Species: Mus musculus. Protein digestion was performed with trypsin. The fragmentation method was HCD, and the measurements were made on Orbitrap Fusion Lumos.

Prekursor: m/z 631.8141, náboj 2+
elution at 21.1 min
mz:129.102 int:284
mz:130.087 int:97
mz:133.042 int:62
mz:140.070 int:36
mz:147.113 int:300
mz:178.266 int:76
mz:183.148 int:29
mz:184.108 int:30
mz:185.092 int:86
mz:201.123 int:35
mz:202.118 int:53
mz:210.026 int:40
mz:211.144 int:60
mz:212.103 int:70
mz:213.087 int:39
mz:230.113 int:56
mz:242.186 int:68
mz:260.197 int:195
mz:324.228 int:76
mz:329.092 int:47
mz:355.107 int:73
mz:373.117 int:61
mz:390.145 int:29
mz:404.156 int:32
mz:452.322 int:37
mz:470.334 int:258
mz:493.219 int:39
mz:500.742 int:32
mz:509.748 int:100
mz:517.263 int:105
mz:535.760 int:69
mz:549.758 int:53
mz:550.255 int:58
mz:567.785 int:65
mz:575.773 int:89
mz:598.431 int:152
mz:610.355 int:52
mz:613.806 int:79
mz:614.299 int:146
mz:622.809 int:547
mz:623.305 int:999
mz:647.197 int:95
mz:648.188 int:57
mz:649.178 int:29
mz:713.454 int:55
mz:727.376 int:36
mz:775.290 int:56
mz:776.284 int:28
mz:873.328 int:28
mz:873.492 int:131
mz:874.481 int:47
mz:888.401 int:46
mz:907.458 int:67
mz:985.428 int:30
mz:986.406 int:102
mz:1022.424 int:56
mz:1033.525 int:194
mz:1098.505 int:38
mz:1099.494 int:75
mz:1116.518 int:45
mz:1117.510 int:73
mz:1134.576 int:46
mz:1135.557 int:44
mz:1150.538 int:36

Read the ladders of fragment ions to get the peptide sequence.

The 2+ precursor at m/z 631.8141 corresponds to a neutral mass of 1261.614 Da.

y ions in order from the C-terminus, measured from water plus a proton (19.018):
y1 147.113: +128.095 = K
y2 260.197: +113.084 = L/I
y4 470.334: +210.137 = possibly L/I + P
y5 598.431: +128.097 = K
y6 713.454: +115.023 = D
y7 873.492: +160.038 = C(+57.02)
y8 1033.525: +160.033 = C(+57.02)
y9 1134.576: +101.051 = T
Step from the last y ion to MH+: 128.04 = Q

For the b series, read from the N-terminus and start from a proton (1.007):
b2 230.113: +229.106 = possibly Q + T
b3 390.145: +160.032 = C(+57.02)
b 1116.518: +726.373 = a stretch that the mass alone does not identify
Step from the final b ion to the whole peptide (MH+ - H2O): 128.09 = K

Together the steps give QTC(cam)C(cam)DK[210.137 Da]LK, with each open stretch written as its mass. Leu and Ile weigh the same, so both are written L.

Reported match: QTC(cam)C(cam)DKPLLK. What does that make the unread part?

The gap of 210.137 is PL, calculated 210.137.
Peptide mass: 1261.616 Da (calculated).

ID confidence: 99%
Fragment ions:
y1-H2O: 129.102
y1-NH3: 130.087
immonium C(cam): 133.042
y1: 147.113
int. PL-CO: 183.148
a2: 202.118
int. PL: 211.144
b2-H2O: 212.103
b2-NH3: 213.087
b2: 230.113
y2-H2O: 242.186
y2: 260.197
int. PLL: 324.228
b3-NH3: 373.117
b3: 390.145
y4-H2O: 452.322
y4: 470.334
b8-H2O²⁺: 493.219
y8²⁺: 517.263
b9-H2O²⁺: 549.758
b9-NH3²⁺: 550.255
y9²⁺: 567.785
y5: 598.431
precursor-H2O²⁺: 622.809
precursor-NH3²⁺: 623.305
b5-H2O: 647.197
y6: 713.454
b6-H2O: 775.290
b6-NH3: 776.284
b7-NH3: 873.328
y7: 873.492
b8-H2O: 985.428
b8-NH3: 986.406
y8: 1033.525
b9-H2O: 1098.505
b9-NH3: 1099.494
b9: 1116.518
y9: 1134.576